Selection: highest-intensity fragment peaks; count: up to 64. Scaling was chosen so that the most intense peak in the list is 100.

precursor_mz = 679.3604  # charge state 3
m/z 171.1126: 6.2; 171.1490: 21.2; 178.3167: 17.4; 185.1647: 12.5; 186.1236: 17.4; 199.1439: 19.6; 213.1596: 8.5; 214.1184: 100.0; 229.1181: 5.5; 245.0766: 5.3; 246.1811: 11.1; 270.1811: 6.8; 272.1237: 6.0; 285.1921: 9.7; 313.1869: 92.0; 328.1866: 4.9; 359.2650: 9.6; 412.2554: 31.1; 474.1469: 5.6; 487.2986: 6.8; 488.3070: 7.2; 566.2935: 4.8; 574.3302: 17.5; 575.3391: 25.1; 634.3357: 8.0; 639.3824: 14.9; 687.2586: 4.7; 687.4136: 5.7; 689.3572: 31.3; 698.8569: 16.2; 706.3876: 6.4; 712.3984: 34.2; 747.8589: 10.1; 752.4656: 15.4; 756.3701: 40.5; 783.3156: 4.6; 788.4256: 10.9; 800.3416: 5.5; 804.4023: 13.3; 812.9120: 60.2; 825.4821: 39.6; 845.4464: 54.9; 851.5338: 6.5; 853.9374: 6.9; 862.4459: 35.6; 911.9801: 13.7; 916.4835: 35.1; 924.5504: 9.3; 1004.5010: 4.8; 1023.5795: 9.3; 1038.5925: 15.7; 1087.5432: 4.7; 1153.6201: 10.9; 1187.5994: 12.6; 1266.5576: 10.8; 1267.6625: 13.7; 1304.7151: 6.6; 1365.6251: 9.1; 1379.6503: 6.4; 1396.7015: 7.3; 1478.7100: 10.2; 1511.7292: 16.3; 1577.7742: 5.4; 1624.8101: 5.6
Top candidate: [Carbamyl]-AVVVLDENDNVLHSELVK
Posterior probability: 75%
Alternative assignments: anything else (25%)
Peaks accounted for:
214.1184,b(2)
313.1869,b(3)
812.9120,y(14)(2+)
756.3701,y(13)(2+)
825.4821,y(7)
862.4459,y(15)(2+)
712.3984,y(6)
412.2554,b(4)
575.3391,y(5)
171.1490,int. VV-28
199.1439,int. VV
186.1236,a(2)
1511.7292,y(13)
698.8569,y(12)(2+)
1038.5925,y(9)
1267.6625,y(11)
911.9801,y(16)(2+)
804.4023,y(14)-17(2+)
185.1647,int. VL-28
246.1811,y(2)
1153.6201,y(10)
747.8589,y(13)-17(2+)
285.1921,a(3)
359.2650,y(3)
924.5504,y(8)
213.1596,int. VL
634.3357,y(11)(2+)
1396.7015,y(12)
488.3070,y(4)
853.9374,y(15)-17(2+)
474.1469,int. DEND
1624.8101,y(14)
229.1181,int. LD
245.0766,int. DE
328.1866,int. VLD

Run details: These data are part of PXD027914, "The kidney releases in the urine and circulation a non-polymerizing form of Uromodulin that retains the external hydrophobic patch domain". Conditions of this sample: organism: Homo sapiens; method: Orbitrap Fusion Lumos, trypsin digest, EThcD. The digesting enzyme was trypsin. Fragmentation technique: HCD.